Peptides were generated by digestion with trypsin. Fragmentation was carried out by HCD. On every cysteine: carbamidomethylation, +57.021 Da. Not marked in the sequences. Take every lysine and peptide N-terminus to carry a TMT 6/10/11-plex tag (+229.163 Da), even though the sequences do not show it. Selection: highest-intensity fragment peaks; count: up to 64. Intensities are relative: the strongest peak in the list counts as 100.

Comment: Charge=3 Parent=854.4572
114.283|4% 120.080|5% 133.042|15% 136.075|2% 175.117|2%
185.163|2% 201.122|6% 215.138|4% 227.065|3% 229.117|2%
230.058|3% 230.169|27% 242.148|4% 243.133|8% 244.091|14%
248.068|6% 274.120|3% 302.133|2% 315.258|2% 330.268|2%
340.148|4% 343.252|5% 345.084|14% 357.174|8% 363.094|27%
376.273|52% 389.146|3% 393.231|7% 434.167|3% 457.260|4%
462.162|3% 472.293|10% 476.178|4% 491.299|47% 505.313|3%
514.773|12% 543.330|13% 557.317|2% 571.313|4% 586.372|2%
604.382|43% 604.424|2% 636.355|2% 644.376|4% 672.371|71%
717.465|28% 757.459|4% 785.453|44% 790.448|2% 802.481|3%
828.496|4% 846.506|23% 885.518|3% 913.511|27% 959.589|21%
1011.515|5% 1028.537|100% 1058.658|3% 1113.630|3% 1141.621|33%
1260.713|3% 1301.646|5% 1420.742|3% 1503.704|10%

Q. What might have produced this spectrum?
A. IEAELQDICSDVLELLDK [99%]

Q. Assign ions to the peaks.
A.
133.042: C(cam) immonium
201.122: internal DI-CO
215.138: internal EL-CO
229.117: internal DI
230.058: internal CS-H2O
230.169: cleaved tag
242.148: internal LQ
243.133: internal EL
244.091: internal QD
248.068: internal CS
274.120: internal IC
302.133: internal SDV
315.258: a1
343.252: b1
345.084: internal CSD-H2O
357.174: internal LQD
363.094: internal CSD
376.273: y1
389.146: internal DIC
462.162: internal CSDV
472.293: b2
476.178: internal DICS
491.299: y2
543.330: b3
586.372: y3-H2O
604.382: y3
644.376: a4
672.371: b4
717.465: y4
757.459: a5
785.453: b5
828.496: y5-H2O
846.506: y5
885.518: a6
913.511: b6
959.589: y6
1011.515: b7-NH3
1028.537: b7
1058.658: y7
1113.630: a8
1141.621: b8
1260.713: y9
1301.646: b9
1420.742: y10
1503.704: b11